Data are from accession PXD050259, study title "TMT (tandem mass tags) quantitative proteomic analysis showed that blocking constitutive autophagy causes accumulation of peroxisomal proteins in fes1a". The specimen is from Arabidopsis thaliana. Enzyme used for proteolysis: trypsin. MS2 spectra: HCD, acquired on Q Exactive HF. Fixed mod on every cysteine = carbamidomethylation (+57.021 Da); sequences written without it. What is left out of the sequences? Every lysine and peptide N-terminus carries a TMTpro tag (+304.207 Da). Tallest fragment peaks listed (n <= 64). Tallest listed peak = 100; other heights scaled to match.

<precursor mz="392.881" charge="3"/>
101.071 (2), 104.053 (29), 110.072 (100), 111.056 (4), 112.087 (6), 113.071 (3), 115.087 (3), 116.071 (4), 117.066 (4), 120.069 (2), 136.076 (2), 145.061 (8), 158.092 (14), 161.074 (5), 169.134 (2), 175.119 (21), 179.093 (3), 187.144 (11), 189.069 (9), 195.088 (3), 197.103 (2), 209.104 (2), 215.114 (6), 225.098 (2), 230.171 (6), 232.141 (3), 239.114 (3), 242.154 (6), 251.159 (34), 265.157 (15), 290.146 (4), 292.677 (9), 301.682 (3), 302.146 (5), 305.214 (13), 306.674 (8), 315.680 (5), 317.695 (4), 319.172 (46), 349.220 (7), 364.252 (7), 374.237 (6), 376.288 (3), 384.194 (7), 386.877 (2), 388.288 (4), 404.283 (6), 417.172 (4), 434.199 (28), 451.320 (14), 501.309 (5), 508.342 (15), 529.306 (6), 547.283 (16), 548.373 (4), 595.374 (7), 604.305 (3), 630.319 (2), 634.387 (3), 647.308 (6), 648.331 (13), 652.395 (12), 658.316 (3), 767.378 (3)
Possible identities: {"SHTIDSGR": "near certain"}
Mods: only the fixed ones | Molecular formula: C42[13C]7H82N14[15N]2O17 | Cleavages seen: 6 of 7 | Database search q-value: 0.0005 | Protein match: GDP-mannose 4,6 dehydratase 2 (MUR1, P93031) | Protein positions: 146-153 | Observed mass: 1175.621 Da | Residues whose order the peaks leave open: S1-H2
Fragment annotation:
101.071 (2) [unassigned], 104.053 (29) [unassigned], 110.072 (100) [Imm-H], 111.056 (4) [unassigned], 112.087 (6) [Imm-R-NH3], 113.071 (3) [unassigned], 115.087 (3) [unassigned], 116.071 (4) [unassigned], 117.066 (4) [internal SG-CO], 120.069 (2) [unassigned], 136.076 (2) [unassigned], 145.061 (8) [internal SG], 158.092 (14) [y1-NH3], 161.074 (5) [unassigned], 169.134 (2) [unassigned], 175.119 (21) [y1], 179.093 (3) [unassigned], 187.144 (11) [unassigned], 189.069 (9) [unassigned], 195.088 (3) [unassigned], 197.103 (2) [unassigned], 209.104 (2) [unassigned], 215.114 (6) [y2-NH3], 225.098 (2) [unassigned], 230.171 (6) [unassigned], 232.141 (3) [y2], 239.114 (3) [internal HT], 242.154 (6) [unassigned], 251.159 (34) [unassigned], 265.157 (15) [b2++], 290.146 (4) [unassigned], 292.677 (9) [unassigned], 301.682 (3) [unassigned], 302.146 (5) [y3-NH3], 305.214 (13) [intact tag], 306.674 (8) [b3-H2O++], 315.680 (5) [b3++], 317.695 (4) [unassigned], 319.172 (46) [y3], 349.220 (7) [unassigned], 364.252 (7) [a1], 374.237 (6) [unassigned], 376.288 (3) [unassigned], 384.194 (7) [y7-H2O++], 386.877 (2) [precursor-H2O+++], 388.288 (4) [unassigned], 404.283 (6) [unassigned], 417.172 (4) [y4-NH3], 434.199 (28) [y4], 451.320 (14) [unassigned], 501.309 (5) [a2], 508.342 (15) [unassigned], 529.306 (6) [b2], 547.283 (16) [y5], 548.373 (4) [unassigned], 595.374 (7) [unassigned], 604.305 (3) [unassigned], 630.319 (2) [y6-H2O], 634.387 (3) [unassigned], 647.308 (6) [unassigned], 648.331 (13) [y6], 652.395 (12) [unassigned], 658.316 (3) [unassigned], 767.378 (3) [y7-H2O]